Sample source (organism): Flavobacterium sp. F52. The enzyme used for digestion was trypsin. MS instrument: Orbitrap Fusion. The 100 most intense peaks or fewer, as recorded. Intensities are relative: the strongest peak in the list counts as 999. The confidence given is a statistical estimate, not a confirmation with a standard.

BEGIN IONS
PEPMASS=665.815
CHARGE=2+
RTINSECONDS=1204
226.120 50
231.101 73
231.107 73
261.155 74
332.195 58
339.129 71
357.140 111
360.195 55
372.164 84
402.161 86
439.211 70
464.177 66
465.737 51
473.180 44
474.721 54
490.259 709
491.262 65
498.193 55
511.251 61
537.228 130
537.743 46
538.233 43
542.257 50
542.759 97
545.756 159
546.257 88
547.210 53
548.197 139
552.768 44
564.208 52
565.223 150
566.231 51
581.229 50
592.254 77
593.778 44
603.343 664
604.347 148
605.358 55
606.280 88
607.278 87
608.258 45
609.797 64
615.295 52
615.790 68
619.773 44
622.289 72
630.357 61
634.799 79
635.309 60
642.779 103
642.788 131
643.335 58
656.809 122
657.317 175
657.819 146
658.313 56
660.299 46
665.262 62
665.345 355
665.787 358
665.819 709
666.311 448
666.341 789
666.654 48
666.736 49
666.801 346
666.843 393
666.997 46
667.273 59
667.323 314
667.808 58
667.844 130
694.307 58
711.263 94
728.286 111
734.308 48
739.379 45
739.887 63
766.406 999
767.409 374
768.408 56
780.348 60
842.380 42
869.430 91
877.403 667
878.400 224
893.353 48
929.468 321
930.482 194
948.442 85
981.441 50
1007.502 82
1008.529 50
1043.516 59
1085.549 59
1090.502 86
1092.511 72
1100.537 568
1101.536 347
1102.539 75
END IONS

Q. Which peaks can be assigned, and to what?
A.
m/z 261.155: y2
m/z 332.195: y3
m/z 402.161: b4
m/z 464.177: int. EGNY
m/z 490.259: y5
m/z 491.262: y5 M+1
m/z 537.228: a5
m/z 538.233: a5 M+1
m/z 542.257: y10-NH3++
m/z 547.210: b5-H2O
m/z 548.197: b5-NH3
m/z 565.223: b5
m/z 566.231: b5 M+1
m/z 603.343: y6
m/z 604.347: y6 M+1
m/z 606.280: y11-H2O++
m/z 615.295: y11++
m/z 656.809: parent-H2O++
m/z 657.317: parent-H2O++ M+1
m/z 657.819: parent-H2O++ M+2
m/z 665.819: parent++
m/z 711.263: b6-NH3
m/z 728.286: b6
m/z 766.406: y7
m/z 767.409: y7 M+1
m/z 768.408: y7 M+2
m/z 929.468: y8
m/z 1043.516: y9
m/z 1100.537: y10
m/z 1101.536: y10 M+1
m/z 1102.539: y10 M+2

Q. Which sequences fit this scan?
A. TEGNYYLSAANK (firm, 99%)

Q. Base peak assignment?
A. You are looking at y7 at m/z 766.406, which corresponds to the last 7 residues (YLSAANK), charge 1+.